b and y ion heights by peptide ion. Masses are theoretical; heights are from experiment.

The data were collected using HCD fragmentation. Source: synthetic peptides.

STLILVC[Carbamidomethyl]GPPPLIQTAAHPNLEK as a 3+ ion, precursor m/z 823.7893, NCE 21
147.11 = 1 y1
189.09 = 1 b2
302.17 = 16 b3
415.26 = 26 b4
528.34 = 24 b5
600.34 = 3 y5
627.41 = 22 b6
716.40 = 1 y13++
737.39 = 2 y6
764.93 = 3 y14++
787.44 = 10 b7
808.43 = 2 y7
813.45 = 81 y15++
841.96 = 71 y16++
844.46 = 12 b8
879.47 = 1 y8
921.98 = 100 y17++
971.51 = 51 y18++
980.52 = 1 y9
1028.06 = 36 y19++
1084.60 = 5 y20++
1108.57 = 2 y10
1431.80 = 1 y13
1528.85 = 1 y14

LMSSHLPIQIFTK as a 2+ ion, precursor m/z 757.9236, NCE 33
147.11 = 33 y1
245.13 = 13 b2
248.16 = 31 y2
332.16 = 4 b3
375.23 = 1 y6++
395.23 = 28 y3
419.20 = 1 b4
504.27 = 13 b9++
508.31 = 15 y4
548.83 = 12 y9++
556.25 = 36 b5
560.81 = 3 b10++
592.35 = 6 y10++
635.86 = 13 y11++
636.37 = 13 y5
669.34 = 54 b6
684.87 = 2 b12++
701.38 = 10 y12++
766.39 = 3 b7
846.51 = 100 y7
879.48 = 10 b8
959.59 = 27 y8
1007.53 = 21 b9
1096.65 = 9 y9
1120.62 = 11 b10
1183.68 = 4 y10
1267.69 = 4 b11
1270.72 = 11 y11
1368.73 = 1 b12

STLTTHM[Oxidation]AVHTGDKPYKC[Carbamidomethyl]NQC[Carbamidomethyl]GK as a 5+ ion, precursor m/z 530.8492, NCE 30
147.11 = 16 y1
189.09 = 84 b2
204.13 = 15 y2
364.16 = 16 y3
385.51 = 14 y9+++
519.24 = 17 y13+++
531.93 = 15 b15+++
564.92 = 20 y14+++
577.76 = 38 y9++
621.63 = 15 y16+++
627.30 = 10 b12++
641.81 = 100 y10++
670.64 = 24 y17+++
716.32 = 46 y18+++
727.83 = 21 y12++
750.01 = 40 y19+++
766.30 = 19 y6
778.35 = 44 y13++
783.69 = 51 y20+++
846.88 = 14 y14++
931.94 = 10 y16++

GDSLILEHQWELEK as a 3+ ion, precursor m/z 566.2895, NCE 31
147.11 = 21 y1
173.06 = 25 b2
260.09 = 20 b3
276.16 = 12 y2
373.17 = 4 b4
389.24 = 13 y3
485.24 = 35 y7++
486.26 = 6 b5
518.28 = 10 y4
549.76 = 17 y8++
606.31 = 65 y9++
662.85 = 100 y10++
704.36 = 18 y5
719.39 = 17 y11++
762.91 = 29 y12++
832.42 = 20 y6
969.48 = 20 y7
1098.52 = 17 y8
1179.58 = 3 b10
1211.61 = 11 y9
1324.69 = 2 y10

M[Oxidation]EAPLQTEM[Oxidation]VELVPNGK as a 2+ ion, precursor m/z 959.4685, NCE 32
147.11 = 1 y1
204.13 = 8 y2
277.09 = 30 b2
318.18 = 7 y3
348.12 = 36 b3
415.23 = 100 y4
445.18 = 1 b4
514.30 = 10 y5
558.26 = 2 b5
627.38 = 3 y6
680.84 = 1 y12++
686.32 = 2 b6
737.38 = 1 y13++
756.43 = 4 y7
785.91 = 2 y14++
787.37 = 2 b7
821.43 = 1 y15++
855.49 = 2 y8
1002.53 = 2 y9
1063.44 = 1 b9
1131.57 = 1 y10
1162.51 = 1 b10
1232.62 = 4 y11
1291.55 = 1 b11
1360.68 = 2 y12
1404.64 = 1 b12
1473.76 = 1 y13
1503.71 = 1 b13
1570.81 = 4 y14
1641.85 = 1 y15

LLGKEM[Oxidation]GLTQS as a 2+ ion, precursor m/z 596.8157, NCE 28
227.18 = 70 b2
234.11 = 54 y2
284.20 = 5 b3
335.16 = 34 y3
373.20 = 3 b7++
412.29 = 4 b4
429.74 = 7 b8++
455.22 = 1 y8++
480.27 = 13 b9++
505.26 = 4 y5
540.27 = 17 y10++
541.33 = 9 b5
544.29 = 12 b10++
652.30 = 3 y6
688.37 = 13 b6
745.39 = 20 b7
781.34 = 3 y7
858.48 = 52 b8
909.43 = 4 y8
959.52 = 38 b9
966.46 = 100 y9
1079.54 = 13 y10
1087.58 = 1 b10